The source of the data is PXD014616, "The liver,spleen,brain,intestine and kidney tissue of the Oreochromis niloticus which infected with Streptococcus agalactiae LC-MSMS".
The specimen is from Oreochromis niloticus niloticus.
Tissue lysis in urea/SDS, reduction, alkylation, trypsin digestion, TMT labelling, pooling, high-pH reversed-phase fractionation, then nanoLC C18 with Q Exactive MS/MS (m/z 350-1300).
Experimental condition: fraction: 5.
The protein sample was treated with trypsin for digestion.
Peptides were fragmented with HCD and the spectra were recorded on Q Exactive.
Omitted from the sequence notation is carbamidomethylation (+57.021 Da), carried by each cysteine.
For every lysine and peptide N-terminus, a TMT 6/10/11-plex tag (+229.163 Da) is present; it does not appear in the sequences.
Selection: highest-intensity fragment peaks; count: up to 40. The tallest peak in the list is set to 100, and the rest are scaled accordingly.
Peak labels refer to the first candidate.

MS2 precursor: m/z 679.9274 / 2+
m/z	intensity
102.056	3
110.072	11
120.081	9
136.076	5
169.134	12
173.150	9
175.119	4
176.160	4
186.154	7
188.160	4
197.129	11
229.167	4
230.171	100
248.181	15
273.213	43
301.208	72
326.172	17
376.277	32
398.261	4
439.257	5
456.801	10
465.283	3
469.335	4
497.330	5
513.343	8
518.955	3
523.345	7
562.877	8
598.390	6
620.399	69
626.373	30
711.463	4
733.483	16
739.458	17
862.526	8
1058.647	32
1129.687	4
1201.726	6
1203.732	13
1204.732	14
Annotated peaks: y(1) +K = 376.28; y(2) +F = 523.35; y(3) +P = 620.40; y(4) +L = 733.48; y(5) +E = 862.53; y(7) +PV = 1058.65; b(1) +A = 301.21; b(2) +P = 398.26; b(3) +V = 497.33; b(4) +E = 626.37; b(5) +L = 739.46; a(1) = 273.21; a(3) = 469.34; a(5) = 711.46; internal PV-CO = 169.13; internal PV = 197.13; internal PVE = 326.17; internal PVEL = 439.26; Imm-E = 102.06; Imm-F = 120.08; intact tag = 230.17
Call: APVELPFK
ID confidence: high, 99%
Formula: C60[13C]8H109N11[15N]2O15
Calculated monoisotopic mass: 1357.8375 Da
Share of listed intensity explained: 78%
Bonds covered: 7 of 7
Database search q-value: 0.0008
Measured neutral mass: 1357.840 Da
Residues whose order the peaks leave open: none